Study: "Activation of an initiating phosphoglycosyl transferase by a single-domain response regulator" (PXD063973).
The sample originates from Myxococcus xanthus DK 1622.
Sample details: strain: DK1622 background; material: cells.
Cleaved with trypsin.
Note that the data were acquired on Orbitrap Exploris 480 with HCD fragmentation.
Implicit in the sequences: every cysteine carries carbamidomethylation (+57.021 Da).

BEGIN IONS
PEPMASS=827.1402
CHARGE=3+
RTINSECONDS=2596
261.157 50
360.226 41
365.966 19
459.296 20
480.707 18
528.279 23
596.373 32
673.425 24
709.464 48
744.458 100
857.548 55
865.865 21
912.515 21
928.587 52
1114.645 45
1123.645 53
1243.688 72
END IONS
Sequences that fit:
* SGKPLIIIADDIEGEALATLVVNK: 99%
Modified residues: none; Chemical formula: C111H191N27O36; Theoretical neutral mass: 2478.3945 Da; Error: +1.7 ppm; Cleavages seen: 12 of 23; Species: Myxococcus xanthus; Order not fixed by the main ion series: S1-I6, I8-D11, G14-E15, T19-L20, N23-K24
Fragment ions: 744.458 [y7]; 1243.688 [y12]; 857.548 [y8]; 1123.645 [b11]; 928.587 [y9]; 261.157 [y2]; 709.464 [b7]; 1114.645 [y11]; 360.226 [y3]; 596.373 [b6]; 673.425 [y6]; 459.296 [y4]